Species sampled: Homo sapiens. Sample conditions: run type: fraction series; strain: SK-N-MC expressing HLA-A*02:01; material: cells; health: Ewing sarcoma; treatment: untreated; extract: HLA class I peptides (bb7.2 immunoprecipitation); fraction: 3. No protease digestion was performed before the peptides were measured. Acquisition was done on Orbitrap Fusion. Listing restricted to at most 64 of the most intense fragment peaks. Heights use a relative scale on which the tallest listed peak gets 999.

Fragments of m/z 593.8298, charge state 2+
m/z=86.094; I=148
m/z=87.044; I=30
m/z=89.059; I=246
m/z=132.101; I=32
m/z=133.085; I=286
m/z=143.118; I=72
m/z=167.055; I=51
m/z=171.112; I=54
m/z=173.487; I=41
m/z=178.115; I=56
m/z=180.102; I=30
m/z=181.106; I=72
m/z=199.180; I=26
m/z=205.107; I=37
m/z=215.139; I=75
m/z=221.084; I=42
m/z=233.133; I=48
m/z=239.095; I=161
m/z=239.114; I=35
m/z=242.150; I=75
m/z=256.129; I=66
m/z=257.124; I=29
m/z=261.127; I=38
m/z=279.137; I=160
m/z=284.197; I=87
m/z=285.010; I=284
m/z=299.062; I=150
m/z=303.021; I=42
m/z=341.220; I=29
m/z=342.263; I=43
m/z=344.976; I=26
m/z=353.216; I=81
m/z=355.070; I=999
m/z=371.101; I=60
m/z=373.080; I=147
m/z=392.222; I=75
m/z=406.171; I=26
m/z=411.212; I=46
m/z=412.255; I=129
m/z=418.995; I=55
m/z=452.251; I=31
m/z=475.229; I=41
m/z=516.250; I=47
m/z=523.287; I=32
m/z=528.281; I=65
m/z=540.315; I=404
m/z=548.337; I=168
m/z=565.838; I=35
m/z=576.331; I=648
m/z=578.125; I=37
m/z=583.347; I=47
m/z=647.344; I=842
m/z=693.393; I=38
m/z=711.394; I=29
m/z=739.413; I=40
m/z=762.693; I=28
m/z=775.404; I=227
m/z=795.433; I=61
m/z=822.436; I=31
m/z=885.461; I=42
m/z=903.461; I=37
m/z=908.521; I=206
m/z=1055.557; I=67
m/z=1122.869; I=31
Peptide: GLLQQPSALM[Oxidation]L 99%
Modified residues: oxidation on M10
Taxon: Homo sapiens
Order taken from the database: G1-L2, P6-A8
Identified fragments: y(6) = 647.344 | b(5) = 540.315 | y(7) = 775.404 | b(9) = 908.521 | y(2) = 279.137 | b(4) = 412.255 | b(3) = 284.197 | y(3) = 392.222 | y(2)-CH4SO = 215.139 | a(2) = 143.118 | b(10) = 1055.557 | internal-PSA = 256.129 | b(8) = 795.433 | b(2) = 171.112 | y(6)-CH4SO = 583.347 | internal-PSALM[Oxidation] = 516.250 | y(2)-H2O = 261.127 | y(8) = 903.461 | b(5)-NH3 = 523.287 | y(1) = 132.101